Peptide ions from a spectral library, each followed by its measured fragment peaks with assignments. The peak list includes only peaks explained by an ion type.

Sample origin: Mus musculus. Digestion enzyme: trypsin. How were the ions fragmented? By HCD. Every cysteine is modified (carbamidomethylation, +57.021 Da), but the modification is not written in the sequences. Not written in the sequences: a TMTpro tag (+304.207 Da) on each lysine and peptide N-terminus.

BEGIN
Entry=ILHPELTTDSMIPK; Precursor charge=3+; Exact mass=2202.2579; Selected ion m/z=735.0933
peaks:
{199.108, 4} internal-PE-CO
{227.103, 8} internal-PE
{274.690, 6} y2++
{305.215, 4} intact tag
{334.725, 6} b3++
{340.187, 5} internal-PEL
{390.304, 3} a1+
{418.299, 9} b1+
{447.773, 17} b5++
{451.321, 11} y1+
{504.315, 11} b6++
{531.383, 15} b2+
{545.833, 8} b7-H2O++
{548.372, 100} y2+
{554.839, 5} b7++
{596.357, 3} b8-H2O++
{640.447, 7} a3+
{653.870, 3} b9-H2O++
{661.457, 10} y3+
{662.876, 17} b9++
{668.442, 28} b3+
{697.386, 26} b10-H2O++
{706.392, 25} b10++
{762.907, 11} b11-H2O++
{771.913, 5} b11++
{772.414, 6} b11++ isotope
{792.498, 3} y4+
{828.453, 3} b12++
{879.530, 5} y5+
{894.537, 3} b5+
{994.557, 3} y6+
{1095.605, 3} y7+
END
Confidence: 0.99

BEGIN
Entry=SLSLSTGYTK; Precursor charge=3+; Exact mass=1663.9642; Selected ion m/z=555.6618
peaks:
{136.076, 73} immonium Y
{237.123, 4} internal-YT-CO
{265.118, 5} internal-YT
{276.688, 5} y2++
{322.140, 5} internal-TGY
{349.214, 5} y3-H2O++
{377.725, 10} y4-H2O++
{392.247, 7} b1+
{451.320, 65} y1+
{505.331, 16} b2+
{552.367, 100} y2+
{574.352, 32} b3-H2O+
{592.362, 59} b3+
{677.452, 6} a4+
{687.436, 11} b4-H2O+
{697.421, 6} y3-H2O+
{705.446, 44} b4+
{715.431, 29} y3+
{754.442, 9} y4-H2O+
{772.452, 32} y4+
{774.468, 23} b5-H2O+
{792.479, 22} b5+
{873.500, 7} y5+
{875.516, 7} b6-H2O+
{893.527, 7} b6+
{932.537, 10} b7-H2O+
{950.548, 37} b7+
END
Confidence: 0.99

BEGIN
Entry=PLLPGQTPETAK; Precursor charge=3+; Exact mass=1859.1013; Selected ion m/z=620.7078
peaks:
{155.082, 4} internal-PG
{199.108, 13} internal-TP
{227.103, 17} internal-PE
{283.140, 22} internal-PGQ
{305.214, 5} intact tag
{310.140, 4} internal-TPE-H2O
{328.151, 7} internal-TPE
{384.188, 10} internal-PGQT
{416.249, 9} y5-H2O++
{425.254, 19} y5++
{451.320, 26} y1+
{475.778, 4} y6++
{487.357, 7} a2+
{515.352, 35} b2+
{522.358, 21} y2+
{600.441, 11} a3+
{607.839, 3} y9-H2O++
{615.039, 2} p-NH3+++
{616.844, 3} y9++
{623.405, 32} y3+
{628.435, 100} b3+
{734.437, 4} y4-H2O+
{752.448, 11} y4+
{782.510, 7} b5+
{831.490, 4} y5-H2O+
{849.501, 51} y5+
{910.569, 11} b6+
{950.546, 3} y6+
{993.606, 2} b7-H2O+
{1011.616, 16} b7+
END
Confidence: 0.99

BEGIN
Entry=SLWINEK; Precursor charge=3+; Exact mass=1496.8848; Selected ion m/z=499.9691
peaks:
{159.092, 46} immonium W
{216.098, 4} internal-NE-CO
{226.082, 5} internal-NE-H2O
{228.134, 5} internal-IN
{244.093, 4} internal-NE
{281.680, 3} y2-H2O++
{305.214, 6} intact tag
{392.247, 15} b1+
{451.320, 39} y1+
{477.336, 6} a2+
{487.321, 6} b2-H2O+
{505.330, 57} b2+
{562.353, 9} y2-H2O+
{580.363, 22} y2+
{663.415, 20} a3+
{677.379, 29} y3-NH3+
{691.409, 100} b3+
{694.405, 49} y3+
{776.500, 2} a4+
{790.464, 9} y4-NH3+
{804.494, 16} b4+
{807.490, 4} y4+
{918.538, 3} b5+
END
Confidence: 0.99